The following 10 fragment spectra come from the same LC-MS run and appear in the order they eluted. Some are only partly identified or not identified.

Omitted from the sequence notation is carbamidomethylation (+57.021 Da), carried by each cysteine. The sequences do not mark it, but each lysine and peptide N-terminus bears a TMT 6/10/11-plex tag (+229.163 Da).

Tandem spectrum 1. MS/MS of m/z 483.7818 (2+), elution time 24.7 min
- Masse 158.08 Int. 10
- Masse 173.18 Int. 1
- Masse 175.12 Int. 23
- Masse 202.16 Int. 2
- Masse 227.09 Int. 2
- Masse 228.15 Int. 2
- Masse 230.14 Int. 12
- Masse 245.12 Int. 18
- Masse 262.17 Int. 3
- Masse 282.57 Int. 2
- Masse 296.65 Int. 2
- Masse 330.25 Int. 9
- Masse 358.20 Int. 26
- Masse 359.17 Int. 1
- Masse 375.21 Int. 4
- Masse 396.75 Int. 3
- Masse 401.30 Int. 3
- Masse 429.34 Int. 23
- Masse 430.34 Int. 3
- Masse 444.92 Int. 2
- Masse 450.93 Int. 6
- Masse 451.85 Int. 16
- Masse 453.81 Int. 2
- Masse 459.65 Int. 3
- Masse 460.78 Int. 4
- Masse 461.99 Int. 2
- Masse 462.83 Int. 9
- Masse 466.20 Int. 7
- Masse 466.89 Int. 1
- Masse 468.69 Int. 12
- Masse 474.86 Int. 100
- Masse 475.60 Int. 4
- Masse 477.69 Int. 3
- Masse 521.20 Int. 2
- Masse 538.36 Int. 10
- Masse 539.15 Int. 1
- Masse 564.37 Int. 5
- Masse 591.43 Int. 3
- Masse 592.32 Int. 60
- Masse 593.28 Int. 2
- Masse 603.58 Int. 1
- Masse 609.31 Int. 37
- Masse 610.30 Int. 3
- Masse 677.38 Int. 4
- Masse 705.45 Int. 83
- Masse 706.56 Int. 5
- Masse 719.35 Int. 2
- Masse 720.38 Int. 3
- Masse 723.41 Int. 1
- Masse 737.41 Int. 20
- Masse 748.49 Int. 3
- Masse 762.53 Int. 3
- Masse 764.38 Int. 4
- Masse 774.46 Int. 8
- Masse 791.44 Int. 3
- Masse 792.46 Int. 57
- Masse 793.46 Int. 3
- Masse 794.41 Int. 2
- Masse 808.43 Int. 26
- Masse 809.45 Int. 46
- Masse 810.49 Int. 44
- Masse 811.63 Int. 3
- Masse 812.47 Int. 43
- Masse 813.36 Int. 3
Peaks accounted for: no assignments
Call: no confident match

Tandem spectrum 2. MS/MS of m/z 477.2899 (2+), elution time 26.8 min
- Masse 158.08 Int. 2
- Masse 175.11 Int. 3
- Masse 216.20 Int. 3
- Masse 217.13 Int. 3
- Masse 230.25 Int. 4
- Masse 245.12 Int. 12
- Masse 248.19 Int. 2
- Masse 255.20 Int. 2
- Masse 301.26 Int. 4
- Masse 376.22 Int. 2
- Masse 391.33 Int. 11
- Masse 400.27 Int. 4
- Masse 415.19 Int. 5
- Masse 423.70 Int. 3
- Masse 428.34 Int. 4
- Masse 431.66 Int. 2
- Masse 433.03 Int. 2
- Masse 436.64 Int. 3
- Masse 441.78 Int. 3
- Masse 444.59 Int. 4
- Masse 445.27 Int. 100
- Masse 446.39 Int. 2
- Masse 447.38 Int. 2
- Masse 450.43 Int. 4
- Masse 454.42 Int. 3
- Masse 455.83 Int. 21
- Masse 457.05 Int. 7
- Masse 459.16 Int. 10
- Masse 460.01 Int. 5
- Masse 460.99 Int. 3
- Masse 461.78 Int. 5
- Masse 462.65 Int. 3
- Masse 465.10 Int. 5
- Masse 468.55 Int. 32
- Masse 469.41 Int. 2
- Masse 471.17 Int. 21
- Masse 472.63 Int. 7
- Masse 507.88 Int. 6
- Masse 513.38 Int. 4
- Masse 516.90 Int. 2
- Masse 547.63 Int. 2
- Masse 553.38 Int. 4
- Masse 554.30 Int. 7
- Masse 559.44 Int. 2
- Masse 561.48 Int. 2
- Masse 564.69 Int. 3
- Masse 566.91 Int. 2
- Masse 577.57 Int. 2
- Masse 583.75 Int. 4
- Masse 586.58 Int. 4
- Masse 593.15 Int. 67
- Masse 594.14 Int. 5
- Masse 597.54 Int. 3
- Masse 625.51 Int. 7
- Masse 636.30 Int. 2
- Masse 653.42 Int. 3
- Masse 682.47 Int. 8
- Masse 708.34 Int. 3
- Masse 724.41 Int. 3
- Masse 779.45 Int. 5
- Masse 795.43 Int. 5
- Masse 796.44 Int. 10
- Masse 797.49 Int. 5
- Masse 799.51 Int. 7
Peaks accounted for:
175.11: y1
400.27: y4
653.42: y7
301.26: b1
554.30: b4
708.34: b6
779.45: b7
158.08: y1-NH3
636.30: y7-NH3
468.55: precursor-H2O 2+
Call: AGVPPGAR - 40%

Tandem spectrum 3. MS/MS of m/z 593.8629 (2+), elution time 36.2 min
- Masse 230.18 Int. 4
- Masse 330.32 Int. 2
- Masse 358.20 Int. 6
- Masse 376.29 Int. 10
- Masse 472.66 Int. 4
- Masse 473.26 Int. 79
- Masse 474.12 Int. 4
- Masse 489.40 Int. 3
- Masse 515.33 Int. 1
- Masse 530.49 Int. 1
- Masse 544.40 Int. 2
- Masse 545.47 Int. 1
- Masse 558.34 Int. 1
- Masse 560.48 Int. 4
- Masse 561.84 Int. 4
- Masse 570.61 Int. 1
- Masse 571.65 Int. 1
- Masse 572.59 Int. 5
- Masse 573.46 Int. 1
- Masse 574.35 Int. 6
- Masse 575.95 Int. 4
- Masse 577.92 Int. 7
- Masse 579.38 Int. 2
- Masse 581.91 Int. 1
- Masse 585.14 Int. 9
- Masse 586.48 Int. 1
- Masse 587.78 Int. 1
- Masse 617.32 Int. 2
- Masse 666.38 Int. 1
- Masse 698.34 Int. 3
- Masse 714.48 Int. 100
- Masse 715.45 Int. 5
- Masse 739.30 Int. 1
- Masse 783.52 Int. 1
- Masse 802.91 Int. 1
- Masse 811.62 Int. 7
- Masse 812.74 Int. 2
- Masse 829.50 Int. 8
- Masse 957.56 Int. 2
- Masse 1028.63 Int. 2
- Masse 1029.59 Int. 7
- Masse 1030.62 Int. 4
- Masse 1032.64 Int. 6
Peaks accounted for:
376.29: y1
489.40: y2
560.48: y3
714.48: y5
829.50: y6
358.20: b1
473.26: b2
698.34: b5
585.14: precursor-H2O 2+
474.12: b2 isotope
715.45: y5 isotope
Call: QDPGAIK - 95%
Elemental formula: C47[13C]8H93N11[15N]2O15 | Precursor mass error: -0.9 ppm | Protein: Rho GTPase-activating protein 31 (ARHGAP31, Q2M1Z3) | Organism: Homo sapiens | Order not shown by the fragments: P3-G4

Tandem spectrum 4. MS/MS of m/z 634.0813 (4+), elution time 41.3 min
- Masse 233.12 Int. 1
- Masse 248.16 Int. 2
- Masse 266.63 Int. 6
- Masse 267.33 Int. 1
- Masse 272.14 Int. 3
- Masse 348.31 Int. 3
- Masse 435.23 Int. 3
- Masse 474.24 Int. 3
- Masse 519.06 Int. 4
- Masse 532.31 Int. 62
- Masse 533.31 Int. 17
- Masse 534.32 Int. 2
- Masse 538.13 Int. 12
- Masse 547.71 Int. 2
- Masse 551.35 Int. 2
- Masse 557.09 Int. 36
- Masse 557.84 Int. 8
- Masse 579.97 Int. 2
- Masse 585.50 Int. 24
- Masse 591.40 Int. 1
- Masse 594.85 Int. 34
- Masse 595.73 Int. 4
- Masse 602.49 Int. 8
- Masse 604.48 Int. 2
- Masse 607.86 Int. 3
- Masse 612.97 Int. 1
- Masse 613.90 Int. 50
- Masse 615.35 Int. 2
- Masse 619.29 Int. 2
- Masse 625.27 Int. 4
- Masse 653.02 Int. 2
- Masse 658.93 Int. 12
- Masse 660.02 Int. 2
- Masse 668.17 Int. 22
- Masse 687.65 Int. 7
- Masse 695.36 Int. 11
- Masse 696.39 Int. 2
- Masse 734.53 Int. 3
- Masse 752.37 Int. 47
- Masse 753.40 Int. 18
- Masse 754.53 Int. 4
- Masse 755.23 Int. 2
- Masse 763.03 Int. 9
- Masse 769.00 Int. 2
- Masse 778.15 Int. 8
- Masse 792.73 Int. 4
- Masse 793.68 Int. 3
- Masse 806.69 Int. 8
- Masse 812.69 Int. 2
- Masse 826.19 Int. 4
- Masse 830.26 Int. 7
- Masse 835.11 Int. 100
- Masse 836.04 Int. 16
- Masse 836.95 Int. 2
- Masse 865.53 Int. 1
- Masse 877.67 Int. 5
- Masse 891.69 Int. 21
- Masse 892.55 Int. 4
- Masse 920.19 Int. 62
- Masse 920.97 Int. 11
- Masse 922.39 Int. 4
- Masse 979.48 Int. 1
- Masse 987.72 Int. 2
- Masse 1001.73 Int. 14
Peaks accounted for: no assignments
Call: no reliable match

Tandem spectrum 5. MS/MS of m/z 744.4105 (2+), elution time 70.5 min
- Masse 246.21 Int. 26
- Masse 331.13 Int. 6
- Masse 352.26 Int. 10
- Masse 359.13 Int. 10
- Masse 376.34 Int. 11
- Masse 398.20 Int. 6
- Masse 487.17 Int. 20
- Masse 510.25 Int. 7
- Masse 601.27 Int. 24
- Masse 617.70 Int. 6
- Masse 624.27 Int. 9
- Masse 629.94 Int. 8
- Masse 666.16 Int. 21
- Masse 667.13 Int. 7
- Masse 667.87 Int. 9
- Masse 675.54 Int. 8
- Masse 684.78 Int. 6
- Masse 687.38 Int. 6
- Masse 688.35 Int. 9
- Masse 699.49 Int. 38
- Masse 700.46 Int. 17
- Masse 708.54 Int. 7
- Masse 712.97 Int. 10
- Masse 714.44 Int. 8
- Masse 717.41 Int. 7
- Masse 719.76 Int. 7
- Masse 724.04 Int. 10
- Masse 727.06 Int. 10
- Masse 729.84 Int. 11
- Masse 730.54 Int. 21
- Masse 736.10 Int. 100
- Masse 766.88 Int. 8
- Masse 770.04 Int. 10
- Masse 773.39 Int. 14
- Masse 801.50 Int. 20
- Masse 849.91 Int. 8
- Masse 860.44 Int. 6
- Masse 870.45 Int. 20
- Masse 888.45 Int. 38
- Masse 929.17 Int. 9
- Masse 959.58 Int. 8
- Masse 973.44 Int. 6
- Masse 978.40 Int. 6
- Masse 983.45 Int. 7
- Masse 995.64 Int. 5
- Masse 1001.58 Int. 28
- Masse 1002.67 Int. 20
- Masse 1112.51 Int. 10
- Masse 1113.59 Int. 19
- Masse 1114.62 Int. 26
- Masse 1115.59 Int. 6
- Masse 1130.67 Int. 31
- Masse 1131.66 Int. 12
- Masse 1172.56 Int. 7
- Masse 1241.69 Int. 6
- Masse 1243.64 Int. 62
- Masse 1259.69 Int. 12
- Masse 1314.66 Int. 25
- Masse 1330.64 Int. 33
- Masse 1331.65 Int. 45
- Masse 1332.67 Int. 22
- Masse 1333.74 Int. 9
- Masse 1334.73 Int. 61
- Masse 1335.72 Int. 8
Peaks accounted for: no assignments
Call: none found

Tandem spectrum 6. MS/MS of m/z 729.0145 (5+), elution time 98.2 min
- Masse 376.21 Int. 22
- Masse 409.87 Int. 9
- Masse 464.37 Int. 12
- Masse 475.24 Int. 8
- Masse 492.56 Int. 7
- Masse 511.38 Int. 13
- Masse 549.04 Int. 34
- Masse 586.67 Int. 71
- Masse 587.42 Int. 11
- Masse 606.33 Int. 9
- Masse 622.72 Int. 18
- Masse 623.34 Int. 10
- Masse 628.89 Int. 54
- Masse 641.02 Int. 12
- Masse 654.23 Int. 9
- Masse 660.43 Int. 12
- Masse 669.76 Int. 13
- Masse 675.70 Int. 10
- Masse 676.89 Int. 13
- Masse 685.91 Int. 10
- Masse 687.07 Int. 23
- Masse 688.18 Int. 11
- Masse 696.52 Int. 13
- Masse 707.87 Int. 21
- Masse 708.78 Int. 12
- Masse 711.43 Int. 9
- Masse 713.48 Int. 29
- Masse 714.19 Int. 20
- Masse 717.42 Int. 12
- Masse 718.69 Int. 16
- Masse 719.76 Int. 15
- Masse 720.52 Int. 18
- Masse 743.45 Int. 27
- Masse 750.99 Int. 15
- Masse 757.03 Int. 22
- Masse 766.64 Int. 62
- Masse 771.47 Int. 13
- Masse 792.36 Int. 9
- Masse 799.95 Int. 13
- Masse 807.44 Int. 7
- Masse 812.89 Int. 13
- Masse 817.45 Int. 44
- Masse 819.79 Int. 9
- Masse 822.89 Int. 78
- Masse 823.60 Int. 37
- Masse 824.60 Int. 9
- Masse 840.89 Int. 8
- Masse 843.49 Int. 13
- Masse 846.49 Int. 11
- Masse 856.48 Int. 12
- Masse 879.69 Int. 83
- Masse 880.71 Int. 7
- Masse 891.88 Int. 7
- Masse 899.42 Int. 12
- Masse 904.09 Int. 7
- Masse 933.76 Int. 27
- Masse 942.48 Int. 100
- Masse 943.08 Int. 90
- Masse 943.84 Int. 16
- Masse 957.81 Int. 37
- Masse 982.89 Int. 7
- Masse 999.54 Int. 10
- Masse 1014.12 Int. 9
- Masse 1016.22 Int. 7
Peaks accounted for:
376.21: y1
475.24: y2
771.47: y5
687.07: y10 2+
942.48: y15 2+
628.89: y15 3+
766.64: b13 2+
822.89: b14 2+
879.69: b15 2+
957.81: b25 3+
Call: AKGEGAESGSAAGLLPTSILQSTERPAQVK - 90%
Elemental formula: C149[13C]12H273N40[15N]3O51 | Precursor mass error: -1.2 ppm | Protein: Sodium-dependent lysophosphatidylcholine symporter 1 (MFSD2A, Q8NA29) | Organism: Homo sapiens | Order not shown by the fragments: A1-G13, P16-L20, Q21-R25, P26-Q28

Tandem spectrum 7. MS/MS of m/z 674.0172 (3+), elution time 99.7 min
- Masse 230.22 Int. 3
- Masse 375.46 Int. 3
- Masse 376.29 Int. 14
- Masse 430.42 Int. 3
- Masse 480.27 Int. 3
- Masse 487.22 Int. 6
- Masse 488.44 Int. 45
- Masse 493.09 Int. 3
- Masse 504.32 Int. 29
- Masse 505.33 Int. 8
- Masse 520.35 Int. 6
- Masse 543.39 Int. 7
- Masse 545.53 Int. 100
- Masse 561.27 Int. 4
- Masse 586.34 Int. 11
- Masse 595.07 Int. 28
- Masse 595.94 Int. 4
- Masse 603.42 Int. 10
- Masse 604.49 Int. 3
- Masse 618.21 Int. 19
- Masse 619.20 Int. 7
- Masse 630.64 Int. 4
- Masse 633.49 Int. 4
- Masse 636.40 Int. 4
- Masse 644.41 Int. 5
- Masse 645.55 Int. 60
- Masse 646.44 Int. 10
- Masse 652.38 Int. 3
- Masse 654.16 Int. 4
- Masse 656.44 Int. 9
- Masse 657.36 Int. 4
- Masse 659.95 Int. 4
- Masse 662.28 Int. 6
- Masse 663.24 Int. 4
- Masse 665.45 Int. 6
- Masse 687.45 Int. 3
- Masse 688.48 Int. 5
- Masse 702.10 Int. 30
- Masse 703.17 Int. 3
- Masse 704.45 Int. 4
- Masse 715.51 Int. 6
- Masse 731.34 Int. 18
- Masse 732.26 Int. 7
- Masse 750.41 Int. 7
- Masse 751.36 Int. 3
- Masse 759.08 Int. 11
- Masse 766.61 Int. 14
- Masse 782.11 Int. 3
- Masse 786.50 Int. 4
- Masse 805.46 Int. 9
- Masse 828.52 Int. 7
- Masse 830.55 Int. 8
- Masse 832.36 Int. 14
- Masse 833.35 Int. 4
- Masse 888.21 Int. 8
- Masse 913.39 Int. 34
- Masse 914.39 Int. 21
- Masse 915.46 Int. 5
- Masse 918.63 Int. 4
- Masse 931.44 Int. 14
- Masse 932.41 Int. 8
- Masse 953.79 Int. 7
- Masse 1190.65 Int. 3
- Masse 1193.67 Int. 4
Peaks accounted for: no assignments
Call: none found

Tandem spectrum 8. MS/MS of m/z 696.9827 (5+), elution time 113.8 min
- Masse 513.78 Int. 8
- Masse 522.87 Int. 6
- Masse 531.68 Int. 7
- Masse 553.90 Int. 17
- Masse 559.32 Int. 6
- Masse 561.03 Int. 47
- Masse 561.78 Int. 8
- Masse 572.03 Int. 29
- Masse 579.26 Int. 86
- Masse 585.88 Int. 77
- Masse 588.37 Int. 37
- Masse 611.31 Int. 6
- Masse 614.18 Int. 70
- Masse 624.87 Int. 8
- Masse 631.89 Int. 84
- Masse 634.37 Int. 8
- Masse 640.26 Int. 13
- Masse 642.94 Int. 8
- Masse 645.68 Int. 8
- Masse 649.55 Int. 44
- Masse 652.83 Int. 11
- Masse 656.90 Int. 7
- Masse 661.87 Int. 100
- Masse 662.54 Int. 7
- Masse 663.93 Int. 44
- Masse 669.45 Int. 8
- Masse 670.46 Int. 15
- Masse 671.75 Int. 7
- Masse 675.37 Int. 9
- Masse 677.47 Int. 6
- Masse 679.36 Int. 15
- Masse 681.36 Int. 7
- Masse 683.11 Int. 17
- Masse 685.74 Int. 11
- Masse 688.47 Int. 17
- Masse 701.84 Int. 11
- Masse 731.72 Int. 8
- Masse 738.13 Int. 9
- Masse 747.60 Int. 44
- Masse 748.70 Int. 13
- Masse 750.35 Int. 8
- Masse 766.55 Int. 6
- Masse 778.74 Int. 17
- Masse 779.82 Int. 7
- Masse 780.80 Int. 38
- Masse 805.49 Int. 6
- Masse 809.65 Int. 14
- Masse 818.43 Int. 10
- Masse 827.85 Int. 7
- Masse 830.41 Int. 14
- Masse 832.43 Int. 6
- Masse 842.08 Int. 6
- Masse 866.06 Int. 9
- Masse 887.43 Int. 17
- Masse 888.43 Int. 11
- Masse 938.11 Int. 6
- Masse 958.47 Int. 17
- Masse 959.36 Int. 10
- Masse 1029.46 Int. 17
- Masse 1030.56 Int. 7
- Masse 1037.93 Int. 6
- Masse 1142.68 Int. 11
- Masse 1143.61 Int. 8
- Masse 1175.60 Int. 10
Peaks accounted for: no assignments
Call: unknown

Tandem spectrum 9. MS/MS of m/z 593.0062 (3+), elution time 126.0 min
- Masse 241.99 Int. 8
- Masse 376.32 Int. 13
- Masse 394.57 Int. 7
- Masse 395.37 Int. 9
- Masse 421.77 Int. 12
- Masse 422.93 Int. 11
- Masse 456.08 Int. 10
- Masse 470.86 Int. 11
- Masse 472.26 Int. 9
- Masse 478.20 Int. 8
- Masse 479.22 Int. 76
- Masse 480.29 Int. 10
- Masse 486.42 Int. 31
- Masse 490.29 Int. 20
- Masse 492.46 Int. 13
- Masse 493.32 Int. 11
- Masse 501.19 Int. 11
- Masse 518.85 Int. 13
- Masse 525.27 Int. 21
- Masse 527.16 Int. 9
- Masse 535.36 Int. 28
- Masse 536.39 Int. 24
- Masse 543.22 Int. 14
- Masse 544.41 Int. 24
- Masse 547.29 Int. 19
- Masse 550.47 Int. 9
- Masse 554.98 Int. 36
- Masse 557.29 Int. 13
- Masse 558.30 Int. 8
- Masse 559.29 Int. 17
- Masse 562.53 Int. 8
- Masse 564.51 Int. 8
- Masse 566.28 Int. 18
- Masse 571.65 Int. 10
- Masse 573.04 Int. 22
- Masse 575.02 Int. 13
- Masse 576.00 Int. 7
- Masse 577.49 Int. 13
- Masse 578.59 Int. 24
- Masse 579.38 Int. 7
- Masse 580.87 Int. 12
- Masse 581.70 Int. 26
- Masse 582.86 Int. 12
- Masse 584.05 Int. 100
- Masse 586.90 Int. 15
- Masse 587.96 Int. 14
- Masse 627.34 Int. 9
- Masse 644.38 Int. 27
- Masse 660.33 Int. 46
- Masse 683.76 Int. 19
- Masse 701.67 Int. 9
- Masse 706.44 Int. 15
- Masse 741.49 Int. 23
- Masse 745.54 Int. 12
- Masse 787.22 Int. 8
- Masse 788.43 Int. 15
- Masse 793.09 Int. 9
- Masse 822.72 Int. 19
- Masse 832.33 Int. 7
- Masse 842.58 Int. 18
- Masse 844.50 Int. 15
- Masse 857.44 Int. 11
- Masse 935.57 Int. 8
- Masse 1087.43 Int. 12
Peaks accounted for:
490.29: y4
660.33: y6
788.43: y7
394.57: y7 2+
935.57: y8
518.85: y9 2+
741.49: b5
842.58: b6
559.29: b8 2+
644.38: b10 2+
745.54: b12 2+
472.26: y4-H2O
486.42: b7-H2O 2+
550.47: b8-H2O 2+
793.09: b13-H2O 2+
Call: IVEGLTFQGLDSLR - 95%
Elemental formula: C77[13C]4H134N19[15N]O24 | Precursor mass error: -0.9 ppm | Protein: Leucine-rich repeats and immunoglobulin-like domains protein 2 (LRIG2, O94898) | Organism: Homo sapiens | Order not shown by the fragments: I1-L5, G9-L10, D11-S12, L13-R14

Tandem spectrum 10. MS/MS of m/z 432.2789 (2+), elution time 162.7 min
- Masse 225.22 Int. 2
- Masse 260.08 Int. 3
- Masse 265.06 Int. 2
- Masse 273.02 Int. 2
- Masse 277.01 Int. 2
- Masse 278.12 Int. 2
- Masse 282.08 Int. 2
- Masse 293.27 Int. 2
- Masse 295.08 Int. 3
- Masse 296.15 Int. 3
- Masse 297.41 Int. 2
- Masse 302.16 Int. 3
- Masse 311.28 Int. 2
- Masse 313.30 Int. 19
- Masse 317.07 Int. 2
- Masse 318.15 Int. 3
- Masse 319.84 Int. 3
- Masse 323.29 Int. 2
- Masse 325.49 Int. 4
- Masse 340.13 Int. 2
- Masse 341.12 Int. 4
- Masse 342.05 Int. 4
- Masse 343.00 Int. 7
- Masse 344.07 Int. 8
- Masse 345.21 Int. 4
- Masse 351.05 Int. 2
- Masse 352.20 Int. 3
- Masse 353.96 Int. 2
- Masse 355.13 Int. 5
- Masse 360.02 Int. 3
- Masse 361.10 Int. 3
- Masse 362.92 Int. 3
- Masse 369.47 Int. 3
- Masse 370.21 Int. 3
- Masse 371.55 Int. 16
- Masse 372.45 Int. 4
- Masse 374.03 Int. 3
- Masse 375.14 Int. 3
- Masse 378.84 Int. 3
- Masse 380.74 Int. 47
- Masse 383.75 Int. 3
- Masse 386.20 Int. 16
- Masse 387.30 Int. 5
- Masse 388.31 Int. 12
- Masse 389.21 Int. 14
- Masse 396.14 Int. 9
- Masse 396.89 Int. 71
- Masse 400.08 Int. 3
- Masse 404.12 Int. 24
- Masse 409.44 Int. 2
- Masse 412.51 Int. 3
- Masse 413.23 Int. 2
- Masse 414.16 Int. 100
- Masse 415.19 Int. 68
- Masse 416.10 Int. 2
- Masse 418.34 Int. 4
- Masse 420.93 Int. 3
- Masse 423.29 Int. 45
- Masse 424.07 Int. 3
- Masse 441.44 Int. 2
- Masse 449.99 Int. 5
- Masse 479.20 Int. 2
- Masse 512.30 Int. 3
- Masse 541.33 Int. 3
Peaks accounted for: no assignments
Call: no reliable match

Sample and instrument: Origin (species): Homo sapiens. Conditions of this sample: fraction: 17. The sample was digested using trypsin. Instrument: Orbitrap Fusion Lumos, CID. The fragment scans are low resolution (about ±0.5 m/z).